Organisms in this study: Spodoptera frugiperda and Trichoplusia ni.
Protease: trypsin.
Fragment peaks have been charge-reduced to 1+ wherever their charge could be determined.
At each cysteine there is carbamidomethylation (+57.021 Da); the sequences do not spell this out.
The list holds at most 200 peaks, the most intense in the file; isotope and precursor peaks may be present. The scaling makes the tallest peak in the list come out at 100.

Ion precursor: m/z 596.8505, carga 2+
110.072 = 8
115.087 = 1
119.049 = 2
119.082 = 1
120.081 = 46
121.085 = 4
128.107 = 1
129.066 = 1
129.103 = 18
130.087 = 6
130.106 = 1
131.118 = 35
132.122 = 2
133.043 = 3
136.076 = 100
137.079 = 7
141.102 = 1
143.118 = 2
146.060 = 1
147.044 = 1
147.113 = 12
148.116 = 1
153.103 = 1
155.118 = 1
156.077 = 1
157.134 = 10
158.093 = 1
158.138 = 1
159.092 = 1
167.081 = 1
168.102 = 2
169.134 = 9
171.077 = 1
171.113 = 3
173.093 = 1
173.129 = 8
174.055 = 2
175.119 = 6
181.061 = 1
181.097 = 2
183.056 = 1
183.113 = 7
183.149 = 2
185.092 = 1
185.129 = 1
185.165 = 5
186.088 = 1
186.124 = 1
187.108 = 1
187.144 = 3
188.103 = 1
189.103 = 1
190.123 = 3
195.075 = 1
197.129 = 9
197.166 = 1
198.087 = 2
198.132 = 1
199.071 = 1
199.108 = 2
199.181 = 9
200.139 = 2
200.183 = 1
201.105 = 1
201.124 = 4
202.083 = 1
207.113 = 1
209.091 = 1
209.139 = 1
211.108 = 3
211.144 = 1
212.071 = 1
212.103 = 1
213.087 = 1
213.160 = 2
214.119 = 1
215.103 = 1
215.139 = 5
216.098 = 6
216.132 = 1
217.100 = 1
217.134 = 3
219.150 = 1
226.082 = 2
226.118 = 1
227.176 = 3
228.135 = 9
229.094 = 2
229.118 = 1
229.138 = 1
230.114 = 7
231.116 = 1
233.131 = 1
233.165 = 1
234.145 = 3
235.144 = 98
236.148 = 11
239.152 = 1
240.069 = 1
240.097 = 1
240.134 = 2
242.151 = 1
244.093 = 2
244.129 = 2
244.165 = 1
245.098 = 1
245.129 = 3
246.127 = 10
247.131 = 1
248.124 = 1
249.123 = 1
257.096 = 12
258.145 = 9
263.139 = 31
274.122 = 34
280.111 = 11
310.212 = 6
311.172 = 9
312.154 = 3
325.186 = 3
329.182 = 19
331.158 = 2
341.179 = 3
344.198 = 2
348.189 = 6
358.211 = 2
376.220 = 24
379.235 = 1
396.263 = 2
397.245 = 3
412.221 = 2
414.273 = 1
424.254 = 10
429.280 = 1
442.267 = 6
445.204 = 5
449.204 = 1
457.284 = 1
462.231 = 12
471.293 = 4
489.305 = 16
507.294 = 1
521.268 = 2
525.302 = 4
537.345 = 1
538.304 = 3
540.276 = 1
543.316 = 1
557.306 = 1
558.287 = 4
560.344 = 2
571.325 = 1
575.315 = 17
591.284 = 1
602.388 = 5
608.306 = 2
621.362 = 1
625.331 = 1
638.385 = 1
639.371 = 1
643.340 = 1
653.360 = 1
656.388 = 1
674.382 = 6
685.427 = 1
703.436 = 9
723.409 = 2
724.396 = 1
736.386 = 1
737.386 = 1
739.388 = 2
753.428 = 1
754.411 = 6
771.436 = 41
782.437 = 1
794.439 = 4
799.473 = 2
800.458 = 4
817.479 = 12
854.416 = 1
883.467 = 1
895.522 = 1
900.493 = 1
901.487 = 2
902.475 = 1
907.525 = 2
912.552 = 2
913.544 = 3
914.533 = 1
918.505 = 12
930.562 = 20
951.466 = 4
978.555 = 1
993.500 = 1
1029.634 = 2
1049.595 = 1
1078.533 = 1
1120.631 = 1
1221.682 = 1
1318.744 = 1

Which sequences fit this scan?
- YVLNTILTQK (confident, 99%)

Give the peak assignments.
129.10 y1-H2O | 130.09 y1-NH3 | 130.11 y1-H2O isotope | 136.08 immonium Y | 137.08 immonium Y isotope | 147.11 y1 | 148.12 y1 isotope | 185.17 int. VL-CO | 187.14 int. TI-CO | 188.10 int. NT-CO | 197.13 int. TI-H2O | 198.09 int. NT-H2O | 198.13 int. TI-H2O isotope | 199.18 int. IL-CO | 200.14 int. LN-CO | 200.18 int. IL-CO isotope | 212.10 int. TQ-H2O | 213.16 int. VL | 215.14 int. TI | 216.10 int. NT | 217.10 int. NT isotope | 227.18 int. IL | 228.14 int. LN | 229.14 int. LN isotope | 230.11 int. TQ | 231.12 int. TQ isotope | 235.14 a2 | 236.15 a2 isotope | 245.13 b2-H2O | 258.15 y2-NH3 | 263.14 b2 | 311.17 int. LNT-H2O | 329.18 int. LNT | 358.21 b3-H2O | 376.22 b3 | 442.27 int. LNTI | 471.29 y4-H2O | 489.31 y4 | 602.39 y5 | 685.43 y6-H2O | 703.44 y6 | 799.47 b7-H2O | 800.46 b7-NH3 | 817.48 b7 | 912.55 y8-H2O | 913.54 y8-NH3 | 930.56 y8 | 1029.63 y9

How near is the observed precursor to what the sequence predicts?
The deviation from the calculated m/z of 596.8504 is +0.1 ppm.

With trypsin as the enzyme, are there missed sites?
No missed cleavages.

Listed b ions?
b2, b3 and b7.